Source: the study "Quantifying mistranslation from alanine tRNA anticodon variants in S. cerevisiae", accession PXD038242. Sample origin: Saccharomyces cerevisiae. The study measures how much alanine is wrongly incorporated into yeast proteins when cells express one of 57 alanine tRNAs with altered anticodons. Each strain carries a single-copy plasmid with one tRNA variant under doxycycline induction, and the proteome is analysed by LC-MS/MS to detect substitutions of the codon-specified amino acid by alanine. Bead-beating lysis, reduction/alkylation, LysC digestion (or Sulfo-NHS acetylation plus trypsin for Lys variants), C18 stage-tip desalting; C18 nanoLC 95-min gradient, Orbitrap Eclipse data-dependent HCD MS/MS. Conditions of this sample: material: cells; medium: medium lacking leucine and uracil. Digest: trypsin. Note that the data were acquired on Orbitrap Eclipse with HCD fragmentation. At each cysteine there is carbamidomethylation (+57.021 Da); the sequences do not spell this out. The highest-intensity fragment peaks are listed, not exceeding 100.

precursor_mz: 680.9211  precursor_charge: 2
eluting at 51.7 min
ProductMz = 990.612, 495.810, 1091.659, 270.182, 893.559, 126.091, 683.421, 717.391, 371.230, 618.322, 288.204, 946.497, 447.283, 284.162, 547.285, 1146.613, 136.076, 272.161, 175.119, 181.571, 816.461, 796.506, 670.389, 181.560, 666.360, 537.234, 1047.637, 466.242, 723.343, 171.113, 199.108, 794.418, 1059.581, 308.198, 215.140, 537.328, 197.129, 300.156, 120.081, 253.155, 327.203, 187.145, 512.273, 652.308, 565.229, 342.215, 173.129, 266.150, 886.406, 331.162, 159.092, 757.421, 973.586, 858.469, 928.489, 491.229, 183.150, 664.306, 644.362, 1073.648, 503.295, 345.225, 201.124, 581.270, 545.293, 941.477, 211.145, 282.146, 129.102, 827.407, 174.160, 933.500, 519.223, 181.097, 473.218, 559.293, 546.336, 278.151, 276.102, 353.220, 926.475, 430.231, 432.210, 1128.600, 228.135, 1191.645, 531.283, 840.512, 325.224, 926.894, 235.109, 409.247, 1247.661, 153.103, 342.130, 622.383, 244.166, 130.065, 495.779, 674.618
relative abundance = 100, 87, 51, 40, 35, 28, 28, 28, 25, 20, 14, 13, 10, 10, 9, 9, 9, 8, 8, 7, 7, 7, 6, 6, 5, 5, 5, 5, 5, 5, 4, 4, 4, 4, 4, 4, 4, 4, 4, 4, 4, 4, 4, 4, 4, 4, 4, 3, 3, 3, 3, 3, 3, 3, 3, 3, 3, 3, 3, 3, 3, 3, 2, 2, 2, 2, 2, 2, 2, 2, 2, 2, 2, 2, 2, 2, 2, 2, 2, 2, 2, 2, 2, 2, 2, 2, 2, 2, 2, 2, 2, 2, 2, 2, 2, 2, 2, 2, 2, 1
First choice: VK(ac)TPPLPK(ac)QIR (0.90)
Modified residues: acetylation on K2 and acetylation on K8
Molecular formula: C63H109N17O16
Calculated monoisotopic mass: 1359.8238 Da
Precursor error: +2.8 ppm
Explained intensity: 63%
Bonds covered: 7 of 10
Protein match: Pumilio homology domain family member 6 (PUF6, Q04373)
Position in protein: 136-146
Neutral mass: 1359.828 Da
Residues the ladder does not order: V1-K2, P7-Q9
Fragment ions: 126.091 [K(ac)-NH3 immonium]; 171.113 [int. TP-CO]; 175.119 [y1+]; 181.097 [int. TP-H2O]; 183.150 [int. PL-CO]; 199.108 [int. TP]; 211.145 [int. PL]; 244.166 [int. K(ac)T-CO]; 253.155 [b2-NH3+]; 270.182 [b2+]; 272.161 [int. K(ac)T]; 288.204 [y2+]; 308.198 [int. PPL]; 342.215 [y5++]; 353.220 [b3-H2O+]; 371.230 [b3+]; 409.247 [int. TPPL]; 447.283 [y7++]; 495.810 [y8++]; 537.328 [b9++]; 546.336 [y9++]; 622.383 [y10-H2O++]; 683.421 [y5+]; 796.506 [y6+]; 893.559 [y7+]; 973.586 [y8-NH3+]; 990.612 [y8+]; 1073.648 [b9+]; 1091.659 [y9+]